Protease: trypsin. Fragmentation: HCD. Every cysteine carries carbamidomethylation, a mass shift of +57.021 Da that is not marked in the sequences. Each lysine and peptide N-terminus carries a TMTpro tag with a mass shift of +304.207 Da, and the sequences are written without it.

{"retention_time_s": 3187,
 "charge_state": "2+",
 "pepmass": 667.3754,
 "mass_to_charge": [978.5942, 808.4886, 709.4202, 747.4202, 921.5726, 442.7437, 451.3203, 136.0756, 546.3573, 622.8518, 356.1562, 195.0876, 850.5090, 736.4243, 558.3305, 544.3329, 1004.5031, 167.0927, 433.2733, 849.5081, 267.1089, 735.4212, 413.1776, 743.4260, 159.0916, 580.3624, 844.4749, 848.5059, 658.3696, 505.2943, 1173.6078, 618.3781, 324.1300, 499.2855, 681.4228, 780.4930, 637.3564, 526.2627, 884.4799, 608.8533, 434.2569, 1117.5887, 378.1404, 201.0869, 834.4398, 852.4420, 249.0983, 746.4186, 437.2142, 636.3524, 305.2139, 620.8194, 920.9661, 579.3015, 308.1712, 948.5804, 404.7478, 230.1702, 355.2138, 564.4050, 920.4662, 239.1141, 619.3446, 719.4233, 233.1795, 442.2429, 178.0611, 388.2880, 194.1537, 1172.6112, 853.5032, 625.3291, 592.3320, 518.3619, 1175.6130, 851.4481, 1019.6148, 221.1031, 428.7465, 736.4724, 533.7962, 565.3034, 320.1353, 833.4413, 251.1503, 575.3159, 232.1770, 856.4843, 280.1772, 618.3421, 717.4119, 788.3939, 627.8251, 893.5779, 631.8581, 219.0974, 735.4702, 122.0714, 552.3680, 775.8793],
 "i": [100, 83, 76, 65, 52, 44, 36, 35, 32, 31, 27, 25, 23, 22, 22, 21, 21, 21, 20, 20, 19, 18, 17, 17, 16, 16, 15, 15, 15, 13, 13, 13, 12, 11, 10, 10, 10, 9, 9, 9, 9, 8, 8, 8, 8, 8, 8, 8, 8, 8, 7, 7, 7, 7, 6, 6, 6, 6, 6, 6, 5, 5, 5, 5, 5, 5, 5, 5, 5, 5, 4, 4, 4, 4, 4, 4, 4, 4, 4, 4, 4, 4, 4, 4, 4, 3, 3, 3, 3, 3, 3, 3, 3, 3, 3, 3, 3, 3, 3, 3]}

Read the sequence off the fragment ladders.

The precursor at m/z 667.3754 with charge 2+ has a neutral mass of 1332.736 Da.

y ions: C-terminus first, starting mass water plus a proton (19.018):
y2 219.0974: +200.0796 = possibly A + E (order not shown)
y3 356.1562: +137.0588 = H
y4 413.1776: +57.0214 = G
y5 526.2627: +113.0851 = L/I
y6 625.3291: +99.0664 = V
y7 788.3939: +163.0648 = Y
Step from the last y ion to MH+: 545.35 = possibly L/I + Q, after taking off the terminal +304.21 (order not shown)

Here is the b series, read from the N-terminus and starting from a proton (1.007):
b1 433.2733: +432.2660 = Q with the terminal +304.21
b2 546.3573: +113.0840 = L/I
b3 709.4202: +163.0629 = Y
b4 808.4886: +99.0684 = V
b5 921.5726: +113.0840 = L/I
b6 978.5942: +57.0216 = G
Delta mass, final b ion to full peptide (MH+ minus water): 337.14 = a stretch that the mass alone does not identify

These steps get as far as QLYVLGH[200.0796 Da], leaving the gaps open. Mass does not tell L from I, so L stands for either.

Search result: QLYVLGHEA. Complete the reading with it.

The gap of 200.0796 is EA, calculated 200.080.
The whole peptide comes to 1332.736 Da, against 1332.736 measured.

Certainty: secure
Identified fragments: {"978.5942": "b6", "808.4886": "b4", "709.4202": "b3", "921.5726": "b5", "136.0756": "imm. Y", "546.3573": "b2", "622.8518": "b8 2+", "356.1562": "y3", "195.0876": "GH internal", "558.3305": "b7 2+", "167.0927": "GH-CO internal", "433.2733": "b1", "267.1089": "HE internal", "413.1776": "y4", "658.3696": "precursor-H2O 2+", "324.1300": "GHE internal", "681.4228": "a3", "780.4930": "a4", "526.2627": "y5", "201.0869": "y2-H2O", "249.0983": "HE-H2O internal", "437.2142": "LGHE internal", "305.2139": "whole tag", "308.1712": "LGH internal", "239.1141": "HE-CO internal", "625.3291": "y6", "518.3619": "a2", "788.3939": "y7", "893.5779": "a5", "219.0974": "y2"}